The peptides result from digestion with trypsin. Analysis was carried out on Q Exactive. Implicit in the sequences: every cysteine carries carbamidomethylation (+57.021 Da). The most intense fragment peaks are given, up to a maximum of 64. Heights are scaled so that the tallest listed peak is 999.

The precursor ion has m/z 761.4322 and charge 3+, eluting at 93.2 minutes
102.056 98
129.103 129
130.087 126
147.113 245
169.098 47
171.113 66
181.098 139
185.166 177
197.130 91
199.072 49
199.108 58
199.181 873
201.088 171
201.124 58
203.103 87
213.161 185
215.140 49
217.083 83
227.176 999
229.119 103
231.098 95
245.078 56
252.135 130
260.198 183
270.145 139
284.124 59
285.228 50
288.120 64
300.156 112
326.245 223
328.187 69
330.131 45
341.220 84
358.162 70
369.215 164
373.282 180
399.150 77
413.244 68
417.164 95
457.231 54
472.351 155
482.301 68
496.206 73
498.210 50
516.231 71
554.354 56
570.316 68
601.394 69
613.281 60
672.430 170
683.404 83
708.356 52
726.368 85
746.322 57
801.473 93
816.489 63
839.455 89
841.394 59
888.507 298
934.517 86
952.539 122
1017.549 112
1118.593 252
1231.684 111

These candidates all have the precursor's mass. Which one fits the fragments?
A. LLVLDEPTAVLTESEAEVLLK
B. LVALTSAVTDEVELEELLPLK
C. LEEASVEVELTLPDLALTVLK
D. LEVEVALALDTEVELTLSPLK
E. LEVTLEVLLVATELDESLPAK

It's A: LLVLDEPTAVLTESEAEVLLK. Matches among the b and y ions: 16 for A, 3 for B, 2 for C, 3 for D and 1 for E.

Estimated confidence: 99%
Peak assignments: y1 +K at 147.113; y2 +L at 260.198; y3 +L at 373.282; y4 +V at 472.351; y5 +E at 601.394; y6 +A at 672.430; y7 +E at 801.473; y8 +S at 888.507; y9 +E at 1017.549; y10 +T at 1118.593; y11 +L at 1231.684; b2 +LL at 227.176; b3 +V at 326.245; b5 +LD at 554.354; b6 +E at 683.404; b9 +PTA at 952.539; y1-H2O at 129.103; y1-NH3 at 130.087; a2 at 199.181; int. AV at 171.113; int. PT-H2O at 181.098; int. LV-CO at 185.166; int. LT-H2O at 197.130; int. ES-H2O at 199.072; int. PT at 199.108; int. EA at 201.088; int. LD-CO at 201.124; int. TE-CO at 203.103; int. LV at 213.161; int. LT at 215.140; int. ES at 217.083; int. LD at 229.119; int. TE at 231.098; int. DE at 245.078; int. PTA-H2O at 252.135; int. PTA at 270.145; int. SEA at 288.120; int. AEV at 300.156; int. VLD at 328.187; int. EAE at 330.131; int. LDE at 358.162; int. PTAV at 369.215; int. AEVL at 413.244; int. ESEA at 417.164; int. VLDE at 457.231; int. PTAVL at 482.301; imm E at 102.056